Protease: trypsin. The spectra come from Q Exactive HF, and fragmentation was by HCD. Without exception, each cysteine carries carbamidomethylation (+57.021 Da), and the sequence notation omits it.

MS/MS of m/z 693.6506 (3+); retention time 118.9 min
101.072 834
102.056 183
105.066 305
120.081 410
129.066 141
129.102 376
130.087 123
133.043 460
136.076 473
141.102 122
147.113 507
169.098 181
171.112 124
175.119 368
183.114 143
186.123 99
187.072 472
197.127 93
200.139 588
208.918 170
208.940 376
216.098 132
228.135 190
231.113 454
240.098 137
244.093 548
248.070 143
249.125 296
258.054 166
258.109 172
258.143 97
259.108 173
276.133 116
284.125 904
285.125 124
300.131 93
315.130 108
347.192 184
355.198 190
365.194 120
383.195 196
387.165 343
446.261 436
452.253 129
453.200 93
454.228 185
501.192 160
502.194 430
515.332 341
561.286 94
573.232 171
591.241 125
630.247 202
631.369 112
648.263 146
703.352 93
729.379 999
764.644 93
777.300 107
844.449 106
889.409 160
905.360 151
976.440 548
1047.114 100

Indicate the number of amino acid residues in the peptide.
The peptide is 19 residues long.

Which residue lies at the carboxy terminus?
Lysine, i.e. K.

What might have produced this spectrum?
- EFQDAGEQVVSCPADVAEK	0.99

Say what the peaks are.
101.072: Imm-Q; 102.056: a1; 120.081: Imm-F; 129.102: y1-H2O; 130.087: y1-NH3; 133.043: Imm-C(cam); 147.113: y1; 240.098: int(AGE-H2O); 244.093: int(DAG); 249.125: a2; 258.109: int(AGE); 258.143: y2-H2O; 259.108: b2-H2O; 284.125: int(PAD); 315.130: int(QDA); 347.192: y3; 365.194: y7^2; 383.195: int(PADV); 387.165: b3-H2O; 446.261: y4; 454.228: int(PADVA); 502.194: b4-H2O; 561.286: y5; 573.232: b5-H2O; 591.241: b5; 630.247: b6-H2O; 648.263: b6; 729.379: y7; 777.300: b7; 889.409: y8; 905.360: b8; 976.440: y9

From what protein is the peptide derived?
3-hydroxyisobutyrate dehydrogenase (HIBADH, A0ABI7XB76), residues 77 to 95.